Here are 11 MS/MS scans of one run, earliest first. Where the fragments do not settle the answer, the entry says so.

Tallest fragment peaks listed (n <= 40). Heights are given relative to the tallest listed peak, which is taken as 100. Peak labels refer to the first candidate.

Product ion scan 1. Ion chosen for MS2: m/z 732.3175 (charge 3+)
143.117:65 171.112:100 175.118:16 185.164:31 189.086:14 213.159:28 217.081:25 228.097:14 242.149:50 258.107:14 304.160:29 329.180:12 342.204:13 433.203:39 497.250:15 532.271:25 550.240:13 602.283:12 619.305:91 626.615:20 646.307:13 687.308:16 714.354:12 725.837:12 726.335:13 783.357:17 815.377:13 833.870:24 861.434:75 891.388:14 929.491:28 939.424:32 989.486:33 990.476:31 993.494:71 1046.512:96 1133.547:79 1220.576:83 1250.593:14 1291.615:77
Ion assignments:
ion	m/z
y1 +R	175.118
y4 +C[+71.0371]NS	550.240
y5 +H	687.308
y6 +Q	815.377
y12(2+)	725.837
y14(2+) +SE	833.870
y16(2+) +PN	939.424
y16(3+)	626.615
b2 +SE	217.081
a2	189.086
y12(2+) M+1	726.335
Candidate peptides:
  SETPNSEFSSNSLQHC[+71.0371]NSR: 90%

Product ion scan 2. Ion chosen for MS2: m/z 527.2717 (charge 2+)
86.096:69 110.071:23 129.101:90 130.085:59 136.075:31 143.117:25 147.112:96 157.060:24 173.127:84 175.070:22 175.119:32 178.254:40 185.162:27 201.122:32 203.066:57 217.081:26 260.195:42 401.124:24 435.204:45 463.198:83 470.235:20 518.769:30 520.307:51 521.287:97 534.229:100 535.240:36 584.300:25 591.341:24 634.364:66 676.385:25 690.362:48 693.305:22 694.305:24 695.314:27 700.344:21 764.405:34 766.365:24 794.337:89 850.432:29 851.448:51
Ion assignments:
ion	m/z
y1 +K	147.112
y2 +L	260.195
y4 +PY	520.307
y5 +A	591.341
b4	463.198
b5 +A	534.229
b7 +PY	794.337
y1-H2O	129.101
y1-NH3	130.085
imm L/I	86.096
imm H	110.071
imm Y	136.075
Candidate peptides:
  (-17.03)-QVDHAPYLK: 95%
Error: -0.2 ppm
Explained intensity: 43%

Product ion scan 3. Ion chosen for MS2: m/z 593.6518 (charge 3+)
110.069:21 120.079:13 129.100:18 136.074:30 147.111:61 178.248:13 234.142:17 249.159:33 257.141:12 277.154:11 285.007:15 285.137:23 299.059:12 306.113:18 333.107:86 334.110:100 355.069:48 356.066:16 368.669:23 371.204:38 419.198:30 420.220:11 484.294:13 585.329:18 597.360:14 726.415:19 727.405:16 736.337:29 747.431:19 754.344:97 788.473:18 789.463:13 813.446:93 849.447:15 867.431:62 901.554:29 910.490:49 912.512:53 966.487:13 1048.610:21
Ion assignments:
ion	m/z
y1 +K	147.111
y2 +S	234.142
y3 +H	371.204
y4 +I	484.294
y6 +EL	726.415
y7 +S	813.446
y8 +V	912.512
y11(2+) +SGI	585.329
b8	754.344
b9 +I	867.431
b10 +V	966.487
y1-H2O	129.100
b8-H2O	736.337
b8-H2O(2+)	368.669
imm H	110.069
Candidate peptides:
  HGINTSSGIVSELIHSK: 99%
Error: +0.7 ppm
Explained intensity: 46%

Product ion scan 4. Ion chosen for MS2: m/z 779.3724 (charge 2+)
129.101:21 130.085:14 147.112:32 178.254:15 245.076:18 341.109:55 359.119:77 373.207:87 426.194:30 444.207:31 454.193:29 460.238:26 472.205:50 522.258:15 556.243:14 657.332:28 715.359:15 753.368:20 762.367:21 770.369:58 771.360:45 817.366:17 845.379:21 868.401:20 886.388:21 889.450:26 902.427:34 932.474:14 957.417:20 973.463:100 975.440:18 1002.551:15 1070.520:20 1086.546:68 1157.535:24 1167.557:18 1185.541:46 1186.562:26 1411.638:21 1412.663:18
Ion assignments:
ion	m/z
y1 +K	147.112
y3 +PE	373.207
y9	1086.546
b5	472.205
b11	1185.541
b13 +PE	1411.638
y1-NH3	130.085
b5-H2O	454.193
a5	444.207
p-H2O(2+)	770.369
Candidate peptides:
  SPTEGEKDNLNPEK: 55%

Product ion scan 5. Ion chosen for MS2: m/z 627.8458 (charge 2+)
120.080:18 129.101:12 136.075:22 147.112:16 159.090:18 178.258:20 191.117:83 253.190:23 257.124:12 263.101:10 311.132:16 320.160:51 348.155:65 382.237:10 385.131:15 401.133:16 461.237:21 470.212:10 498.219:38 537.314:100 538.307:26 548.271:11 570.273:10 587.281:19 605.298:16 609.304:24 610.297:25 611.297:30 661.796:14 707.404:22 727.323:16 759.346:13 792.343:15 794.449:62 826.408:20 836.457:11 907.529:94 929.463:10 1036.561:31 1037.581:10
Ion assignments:
ion	m/z
y1 +K	147.112
y6	794.449
y7 +L	907.529
b3 +FAE	348.155
b4 +L	461.237
y1-H2O	129.101
a2	191.117
a3	320.160
imm F	120.080
Candidate peptides:
  FAELFSREKK: 90%
Error: +0.2 ppm
Explained intensity: 40%

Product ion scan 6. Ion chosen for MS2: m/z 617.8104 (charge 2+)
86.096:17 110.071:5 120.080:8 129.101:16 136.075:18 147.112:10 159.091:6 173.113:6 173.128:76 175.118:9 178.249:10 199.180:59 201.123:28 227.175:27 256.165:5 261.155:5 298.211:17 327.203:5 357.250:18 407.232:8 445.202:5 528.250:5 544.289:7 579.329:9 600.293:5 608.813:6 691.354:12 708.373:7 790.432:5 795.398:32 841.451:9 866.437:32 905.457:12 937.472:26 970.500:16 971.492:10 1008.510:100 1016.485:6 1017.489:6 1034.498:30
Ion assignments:
ion	m/z
y1 +K	147.112
y3 +LM(+15.99)	407.232
y4 +H	544.289
y5 +F	691.354
y6 +V	790.432
y7 +D	905.457
y8 +E	1034.498
b2 +SI	201.123
y1-H2O	129.101
y7-CH4SO	841.451
y8-CH4SO	970.500
y8-H2O	1016.485
a2	173.128
imm L/I	86.096
imm H	110.071
imm F	120.080
y8-H2O M+1	1017.489
Candidate peptides:
  SIEDVFHLM(+15.99)K: 99%
Error: -0.1 ppm
Explained intensity: 39%
Probably co-isolated: IIAAASELSGFR, 2+, precursor 617.84. Ions: y1 175.118, b2 227.175, b3 298.211, y7 795.398, y8 866.437, y9 937.472, y10 1008.510

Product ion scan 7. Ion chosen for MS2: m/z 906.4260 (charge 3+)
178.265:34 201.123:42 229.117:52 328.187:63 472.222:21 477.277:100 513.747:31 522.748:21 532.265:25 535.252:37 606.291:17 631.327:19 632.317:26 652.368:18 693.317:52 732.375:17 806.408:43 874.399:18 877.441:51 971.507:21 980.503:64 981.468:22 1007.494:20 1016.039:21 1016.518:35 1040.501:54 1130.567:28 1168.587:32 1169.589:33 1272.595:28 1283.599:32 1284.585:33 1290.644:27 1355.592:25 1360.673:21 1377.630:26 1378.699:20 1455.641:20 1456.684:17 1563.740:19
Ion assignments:
ion	m/z
y4	535.252
y5 +A	606.291
y6 +S	693.317
y7 +L	806.408
y8 +A	877.441
y9 +Y	1040.501
y11 +GA	1168.587
y12 +D	1283.599
b5	532.265
b6 +V	631.327
b8 +QD	874.399
y11 M+1	1169.589
Candidate peptides:
  GHSHIVQDC[+71.0371]TLTADGAYALSASWDK: 90%

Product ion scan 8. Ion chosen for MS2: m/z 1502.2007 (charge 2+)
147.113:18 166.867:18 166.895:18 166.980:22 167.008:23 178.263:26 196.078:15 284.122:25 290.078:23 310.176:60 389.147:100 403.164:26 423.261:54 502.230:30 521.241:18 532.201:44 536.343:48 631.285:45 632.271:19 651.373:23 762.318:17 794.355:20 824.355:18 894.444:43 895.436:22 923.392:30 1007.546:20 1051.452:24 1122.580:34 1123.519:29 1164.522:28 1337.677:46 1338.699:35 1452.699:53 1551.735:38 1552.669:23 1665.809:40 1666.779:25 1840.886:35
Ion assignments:
ion	m/z
y1 +K	147.113
y2 +Y	310.176
y3 +L	423.261
y4 +I	536.343
y5 +D	651.373
y7 +NE	894.444
y8 +I	1007.546
y9 +D	1122.580
y11 +SK	1337.677
y12 +D	1452.699
y14 +NV	1665.809
b3 +VC[+71.0371]D	389.147
b4 +I	502.230
b5 +E	631.285
b7 +YE	923.392
b8 +Q	1051.452
b9 +L	1164.522
C[+71.0371]D internal	290.078
C[+71.0371]DI internal	403.164
Candidate peptides:
  VC[+71.0371]DIEYEQLC[+71.0371]NVDSKDINEDILYK: 90%

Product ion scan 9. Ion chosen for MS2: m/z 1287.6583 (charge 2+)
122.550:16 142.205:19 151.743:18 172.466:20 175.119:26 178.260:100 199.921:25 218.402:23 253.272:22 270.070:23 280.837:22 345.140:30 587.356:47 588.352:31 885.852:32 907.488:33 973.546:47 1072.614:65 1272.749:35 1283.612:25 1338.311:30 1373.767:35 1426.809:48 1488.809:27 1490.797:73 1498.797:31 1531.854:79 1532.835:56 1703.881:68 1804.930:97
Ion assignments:
ion	m/z
y1 +R	175.119
y5	587.356
y8 +C[+71.0371]LV	973.546
y9 +V	1072.614
y11 +TV	1272.749
y12 +T	1373.767
y14 +GT	1531.854
y16 +GD	1703.881
y17 +T	1804.930
Candidate peptides:
  AAAAQDEITGDGTTTVVC[+71.0371]LVGELLR: 90%

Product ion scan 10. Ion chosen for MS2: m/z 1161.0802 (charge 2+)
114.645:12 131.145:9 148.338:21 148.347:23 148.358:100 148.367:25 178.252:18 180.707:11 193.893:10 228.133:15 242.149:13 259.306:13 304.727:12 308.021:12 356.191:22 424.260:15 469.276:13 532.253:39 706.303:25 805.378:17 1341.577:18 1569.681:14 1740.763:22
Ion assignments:
ion	m/z
y4	532.253
y5 +C[+71.0371]	706.303
y6 +V	805.378
y11	1341.577
y13 +VE	1569.681
b3 +AGI	242.149
b4 +N	356.191
b5 +I	469.276
Candidate peptides:
  AGINILGLVENMSGFVC[+71.0371]PNC[+71.0371]K: 90%

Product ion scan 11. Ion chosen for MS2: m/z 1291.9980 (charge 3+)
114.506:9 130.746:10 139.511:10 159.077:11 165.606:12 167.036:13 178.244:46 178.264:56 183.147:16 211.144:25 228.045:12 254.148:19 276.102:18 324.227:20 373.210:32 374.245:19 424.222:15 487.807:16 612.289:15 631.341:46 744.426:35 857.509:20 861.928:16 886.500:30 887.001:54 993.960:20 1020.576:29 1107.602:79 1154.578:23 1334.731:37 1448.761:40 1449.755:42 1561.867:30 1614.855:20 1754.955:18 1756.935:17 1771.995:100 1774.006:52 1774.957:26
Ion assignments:
ion	m/z
y3 +LNK	374.245
y5 +QE	631.341
y6 +I	744.426
y7 +L	857.509
y8 +Y	1020.576
y9 +S	1107.602
y11 +NL	1334.731
y12 +N	1448.761
y13 +L	1561.867
y15 +PL	1771.995
y15(2+)	886.500
b2 +AS	159.077
b4 +LT	373.210
y15-NH3	1754.955
b3-H2O	254.148
PL internal	211.144
TC[+71.0371] internal	276.102
PLL internal	324.227
y15(2+) M+1	887.001
y12 M+1	1449.755
Candidate peptides:
  ASLTC[+71.0371]TSTTEAEIHAISESVPLLNNLSYLIQELNK: 90%

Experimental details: Peptides were produced with trypsin as the protease. Fragmentation: HCD.